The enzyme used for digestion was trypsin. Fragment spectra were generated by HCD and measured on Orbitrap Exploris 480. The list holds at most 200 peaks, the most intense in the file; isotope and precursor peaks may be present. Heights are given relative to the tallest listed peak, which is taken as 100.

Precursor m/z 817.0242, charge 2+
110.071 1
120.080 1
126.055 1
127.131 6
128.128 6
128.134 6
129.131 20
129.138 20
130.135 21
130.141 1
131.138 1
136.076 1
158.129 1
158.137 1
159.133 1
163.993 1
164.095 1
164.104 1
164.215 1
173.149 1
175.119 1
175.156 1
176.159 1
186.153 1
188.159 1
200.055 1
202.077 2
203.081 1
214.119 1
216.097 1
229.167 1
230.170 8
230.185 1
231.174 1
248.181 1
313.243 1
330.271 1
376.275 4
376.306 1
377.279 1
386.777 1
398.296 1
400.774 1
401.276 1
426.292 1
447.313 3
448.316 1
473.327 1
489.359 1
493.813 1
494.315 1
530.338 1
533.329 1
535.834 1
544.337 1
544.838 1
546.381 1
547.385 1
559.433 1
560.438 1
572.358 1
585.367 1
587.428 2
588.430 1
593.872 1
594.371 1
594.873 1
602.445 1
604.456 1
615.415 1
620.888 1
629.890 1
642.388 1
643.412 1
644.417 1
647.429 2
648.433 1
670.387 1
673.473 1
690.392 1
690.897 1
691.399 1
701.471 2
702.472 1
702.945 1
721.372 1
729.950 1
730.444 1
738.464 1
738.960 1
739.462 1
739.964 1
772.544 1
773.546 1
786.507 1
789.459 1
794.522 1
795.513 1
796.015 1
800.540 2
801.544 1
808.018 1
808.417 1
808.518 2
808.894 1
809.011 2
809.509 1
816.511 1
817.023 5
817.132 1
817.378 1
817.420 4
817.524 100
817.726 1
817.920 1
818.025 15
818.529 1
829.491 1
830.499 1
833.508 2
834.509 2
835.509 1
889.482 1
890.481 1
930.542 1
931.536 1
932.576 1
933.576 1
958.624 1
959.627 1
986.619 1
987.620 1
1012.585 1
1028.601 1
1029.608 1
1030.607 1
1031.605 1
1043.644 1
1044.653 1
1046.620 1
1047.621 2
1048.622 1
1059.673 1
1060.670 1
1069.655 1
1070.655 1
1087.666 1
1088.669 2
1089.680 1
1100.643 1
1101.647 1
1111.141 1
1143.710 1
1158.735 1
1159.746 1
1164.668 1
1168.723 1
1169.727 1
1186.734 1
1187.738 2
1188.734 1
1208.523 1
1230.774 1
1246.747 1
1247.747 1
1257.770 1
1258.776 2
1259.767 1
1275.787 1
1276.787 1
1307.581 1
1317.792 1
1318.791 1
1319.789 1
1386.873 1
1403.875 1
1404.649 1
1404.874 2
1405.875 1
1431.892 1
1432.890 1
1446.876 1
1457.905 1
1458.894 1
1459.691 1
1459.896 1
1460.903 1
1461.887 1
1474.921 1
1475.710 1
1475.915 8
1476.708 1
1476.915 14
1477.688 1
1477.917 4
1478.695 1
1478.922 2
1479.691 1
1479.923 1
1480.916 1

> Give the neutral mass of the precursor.
That works out to 1632.034 Da: (m/z − 1.00728) × 2.

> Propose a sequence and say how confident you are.
1) (tmt)-K(tmt)NVWTVAK(tmt), 99%

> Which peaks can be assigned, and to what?
mz,ion
376.275,y1
447.313,y2
546.381,y3
647.429,y4
833.508,y5
932.576,y6
1046.620,y7
587.428,b1
701.471,b2
800.540,b3
986.619,b4
493.813,b4 2+
1087.666,b5
544.337,b5 2+
1186.734,b6
593.872,b6 2+
1257.770,b7
1028.601,y7-H2O
1069.655,b5-H2O
1168.723,b6-H2O
559.433,a1
673.473,a2
772.544,a3
958.624,a4
1059.673,a5
1158.735,a6
808.018,precursor-H2O 2+
808.518,precursor-NH3 2+
817.023,precursor 2+
230.170,tag ion
127.131,reporter
128.128,reporter
128.134,reporter
129.131,reporter
129.138,reporter
130.135,reporter
130.141,reporter
131.138,reporter
231.174,tag ion M+1
377.279,y1 M+1
448.316,y2 M+1
494.315,b4 2+ M+1
544.838,b5 2+ M+1
547.385,y3 M+1
560.438,a1 M+1
588.430,b1 M+1
594.371,b6 2+ M+1
594.873,b6 2+ M+2
648.433,y4 M+1
702.472,b2 M+1
773.546,a3 M+1
801.544,b3 M+1
834.509,y5 M+1
835.509,y5 M+2
959.627,a4 M+1
1070.655,b5-H2O M+1

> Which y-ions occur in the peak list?
y1, y2, y3, y4, y5, y6 and y7.